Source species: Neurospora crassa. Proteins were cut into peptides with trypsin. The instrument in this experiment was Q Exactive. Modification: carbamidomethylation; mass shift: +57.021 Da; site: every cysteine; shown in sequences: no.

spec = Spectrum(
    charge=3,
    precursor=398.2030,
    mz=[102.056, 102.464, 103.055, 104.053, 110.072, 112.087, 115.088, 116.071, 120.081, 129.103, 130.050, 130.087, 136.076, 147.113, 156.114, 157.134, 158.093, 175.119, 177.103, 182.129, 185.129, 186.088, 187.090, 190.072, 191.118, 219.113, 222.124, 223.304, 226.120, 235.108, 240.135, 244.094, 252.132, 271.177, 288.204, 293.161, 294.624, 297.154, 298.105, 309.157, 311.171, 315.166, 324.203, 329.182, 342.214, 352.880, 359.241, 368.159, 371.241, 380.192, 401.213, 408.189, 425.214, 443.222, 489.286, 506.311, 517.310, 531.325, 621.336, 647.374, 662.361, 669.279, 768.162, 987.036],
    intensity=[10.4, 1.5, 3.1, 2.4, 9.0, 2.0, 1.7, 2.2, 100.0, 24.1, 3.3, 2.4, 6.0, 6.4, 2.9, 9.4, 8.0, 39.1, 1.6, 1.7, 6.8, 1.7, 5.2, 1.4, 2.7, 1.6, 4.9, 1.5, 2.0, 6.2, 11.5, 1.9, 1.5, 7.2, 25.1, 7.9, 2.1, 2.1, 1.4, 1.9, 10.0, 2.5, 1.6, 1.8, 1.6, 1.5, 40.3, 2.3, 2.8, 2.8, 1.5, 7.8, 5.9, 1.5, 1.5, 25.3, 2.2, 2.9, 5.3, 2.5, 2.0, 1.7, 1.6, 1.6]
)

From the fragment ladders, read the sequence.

In neutral form, the 3+ precursor at m/z 398.2030 has a mass of 1191.587 Da.

In the y series, reading runs from the C-terminus and begins at water plus a proton (19.018):
y1 175.119: +156.101 = R
y2 288.204: +113.085 = L/I
y3 359.241: +71.037 = A
y4 506.311: +147.070 = F
y5 621.336: +115.025 = D
Gap between the last y ion and the whole peptide (MH+): 571.26 = a gap, not read here

With a proton (1.007) as the starting point, the b ladder from the N-terminus reads:
b 329.182: +328.175 = a gap, not read here
b 443.222: +114.040 = N

Between the cleavages of b 443.222 and y 621.336, by the precursor mass: 129.04 = E

Partial sequence: [328.175]NEDFALR. Leu and Ile weigh the same, so both are written L.

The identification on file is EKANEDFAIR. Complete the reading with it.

EKA weighs 328.175, for the gap of 328.175.
The peptide's calculated mass is 1191.588 Da.

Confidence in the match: confident
Ions assigned:
| m/z | ion |
|---|---|
| 102.056 | a_1 |
| 112.087 | imm(R-NH3) |
| 120.081 | imm(F) |
| 157.134 | int AI-CO |
| 158.093 | y_1-NH3 |
| 175.119 | y_1 |
| 185.129 | int AI |
| 186.088 | int AN |
| 191.118 | int FA-CO |
| 219.113 | int FA |
| 240.135 | b_2-H2O |
| 244.094 | int NE |
| 271.177 | y_2-NH3 |
| 288.204 | y_2 |
| 311.171 | y_5++ |
| 329.182 | b_3 |
| 342.214 | y_3-NH3 |
| 359.241 | y_3 |
| 425.214 | b_4-H2O |
| 443.222 | b_4 |
| 489.286 | y_4-NH3 |
| 506.311 | y_4 |
| 621.336 | y_5 |
| 669.279 | b_6-H2O |